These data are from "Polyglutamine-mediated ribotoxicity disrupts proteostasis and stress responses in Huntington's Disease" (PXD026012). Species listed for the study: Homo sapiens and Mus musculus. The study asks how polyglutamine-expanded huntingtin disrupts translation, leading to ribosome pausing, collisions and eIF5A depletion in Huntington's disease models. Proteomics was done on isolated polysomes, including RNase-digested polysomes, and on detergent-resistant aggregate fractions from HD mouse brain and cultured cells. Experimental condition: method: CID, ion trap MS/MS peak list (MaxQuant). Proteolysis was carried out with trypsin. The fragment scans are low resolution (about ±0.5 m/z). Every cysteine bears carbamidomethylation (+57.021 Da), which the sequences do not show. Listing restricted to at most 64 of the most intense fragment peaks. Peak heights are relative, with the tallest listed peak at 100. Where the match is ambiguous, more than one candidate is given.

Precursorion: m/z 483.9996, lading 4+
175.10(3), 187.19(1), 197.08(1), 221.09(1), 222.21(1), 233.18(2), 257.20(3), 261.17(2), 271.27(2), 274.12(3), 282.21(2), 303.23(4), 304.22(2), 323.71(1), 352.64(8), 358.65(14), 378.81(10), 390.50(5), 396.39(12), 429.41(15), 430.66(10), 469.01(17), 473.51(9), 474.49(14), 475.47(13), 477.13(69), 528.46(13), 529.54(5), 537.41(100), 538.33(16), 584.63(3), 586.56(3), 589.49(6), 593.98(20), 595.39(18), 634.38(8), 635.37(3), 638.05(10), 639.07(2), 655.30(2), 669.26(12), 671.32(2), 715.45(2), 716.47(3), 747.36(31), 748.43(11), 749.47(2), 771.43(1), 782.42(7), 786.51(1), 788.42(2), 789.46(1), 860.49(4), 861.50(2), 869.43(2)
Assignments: 175.10: y1 +R, 303.23: y2 +K, 378.81: y7++, 429.41: y8++ +T, 537.41: y10++ +SE, 358.65: y10+++, 593.98: y11++ +I, 396.39: y11+++, 477.13: y13+++ +EL, 634.38: b5, 747.36: b6 +L, 430.66: b7++ +I, 474.49: b8++ +S, 589.49: b10++ +ET, 528.46: y10-H2O++, 635.37: b5 isotope, 748.43: b6 isotope
Top candidate: (carb)-GLKYELISETGGSHDKR
ID confidence: 70%
Also possible: GLK(carb)YELISETGGSHDKR (prob. 15%)
Neutral mass: 1931.969 Da